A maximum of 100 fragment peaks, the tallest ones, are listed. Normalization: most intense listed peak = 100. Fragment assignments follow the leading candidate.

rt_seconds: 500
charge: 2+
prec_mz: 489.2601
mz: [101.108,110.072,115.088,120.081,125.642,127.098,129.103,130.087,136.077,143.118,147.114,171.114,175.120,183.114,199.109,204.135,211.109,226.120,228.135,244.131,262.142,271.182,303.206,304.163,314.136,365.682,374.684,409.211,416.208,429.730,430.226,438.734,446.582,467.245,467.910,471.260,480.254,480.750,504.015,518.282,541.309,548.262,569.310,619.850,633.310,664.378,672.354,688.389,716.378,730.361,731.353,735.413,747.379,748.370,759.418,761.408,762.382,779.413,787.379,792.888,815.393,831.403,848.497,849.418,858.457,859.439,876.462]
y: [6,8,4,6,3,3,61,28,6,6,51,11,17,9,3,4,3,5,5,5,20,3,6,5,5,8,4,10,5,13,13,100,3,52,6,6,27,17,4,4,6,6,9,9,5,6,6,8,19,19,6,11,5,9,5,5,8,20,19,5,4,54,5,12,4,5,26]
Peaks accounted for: y1 = 147.114 | y2 = 262.142 | y3 = 409.211 | y5 = 664.378 | y6 = 779.413 | y7 = 876.462 | y7^2 = 438.734 | b2 = 199.109 | b3 = 314.136 | b5 = 569.310 | b6 = 716.378 | b7 = 831.403 | b7^2 = 416.208 | y1-H2O = 129.103 | y1-NH3 = 130.087 | y2-H2O = 244.131 | y6-NH3 = 762.382 | y7-H2O = 858.457 | y7-NH3 = 859.439 | y7-H2O^2 = 429.730 | y7-NH3^2 = 430.226 | a2 = 171.114 | a5 = 541.309 | parent-H2O^2 = 480.254 | parent-NH3^2 = 480.750 | imm(K) = 101.108 | imm(F) = 120.081
Possible identities:
1. TPDRVFDK	almost certain
Elemental formula: C43H68N12O14 | Calculated mass: 976.4978 Da | Precursor error: +8.0 ppm | Residues the ladder does not order: R4-V5

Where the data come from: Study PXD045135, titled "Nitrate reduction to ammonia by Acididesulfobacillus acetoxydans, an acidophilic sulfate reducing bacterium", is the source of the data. The sample was prepared from Acididesulfobacillus acetoxydans. The sample: strain: DSM 29876; material: cells; medium: anoxic basal medium with glycerol and yeast extract; time: mid-exponential phase; treatment: sulfate as electron acceptor (20 mM sulfate). Proteins were subjected to digestion with trypsin. Instrument used: Orbitrap Exploris 480. Fragmentation used: HCD.